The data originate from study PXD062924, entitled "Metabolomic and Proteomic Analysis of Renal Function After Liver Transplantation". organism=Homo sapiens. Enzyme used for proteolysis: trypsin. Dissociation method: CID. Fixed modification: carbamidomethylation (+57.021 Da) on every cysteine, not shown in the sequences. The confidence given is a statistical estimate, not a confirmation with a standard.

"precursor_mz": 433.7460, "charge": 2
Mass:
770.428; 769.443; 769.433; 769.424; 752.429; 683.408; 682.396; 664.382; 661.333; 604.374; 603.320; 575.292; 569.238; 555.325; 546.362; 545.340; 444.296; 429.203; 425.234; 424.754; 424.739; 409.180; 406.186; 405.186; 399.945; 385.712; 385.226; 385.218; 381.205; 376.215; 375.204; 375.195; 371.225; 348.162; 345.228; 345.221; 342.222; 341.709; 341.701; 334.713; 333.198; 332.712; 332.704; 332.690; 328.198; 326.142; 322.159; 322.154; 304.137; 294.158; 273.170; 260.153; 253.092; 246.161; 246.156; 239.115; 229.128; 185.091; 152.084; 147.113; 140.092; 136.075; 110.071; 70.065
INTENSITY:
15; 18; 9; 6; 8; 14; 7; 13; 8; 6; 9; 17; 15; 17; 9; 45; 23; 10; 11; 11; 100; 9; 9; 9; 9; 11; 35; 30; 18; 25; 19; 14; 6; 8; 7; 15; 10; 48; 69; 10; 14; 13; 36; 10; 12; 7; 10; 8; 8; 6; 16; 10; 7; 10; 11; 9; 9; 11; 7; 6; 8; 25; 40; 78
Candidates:
#1 PSHTVVAR 99%
PTMs: none
Chemical formula: C37H63N13O11
Error: +0.5 ppm
Bond coverage: 6 of 7
Measured neutral mass: 865.477 Da
Cleavage: one end was not made by the enzyme
Order not fixed by the main ion series: A7-R8
Peak identities: [(70.065, "imm P"), (110.071, "imm H"), (185.091, "b2"), (229.128, "y2-NH3"), (246.156, "y2"), (273.170, "y5(2+)"), (294.158, "a3"), (304.137, "b3-H2O"), (322.154, "b3"), (326.142, "internal SHT"), (328.198, "y3-NH3"), (332.704, "y6-H2O(2+)"), (341.701, "y6(2+)"), (345.221, "y3"), (371.225, "internal TVVA"), (376.215, "y7-H2O(2+)"), (385.218, "y7(2+)"), (405.186, "b4-H2O"), (424.739, "parent-H2O(2+)"), (425.234, "parent-NH3(2+)"), (444.296, "y4"), (545.340, "y5"), (603.320, "b6-H2O"), (664.382, "y6-H2O"), (682.396, "y6"), (769.433, "y7")]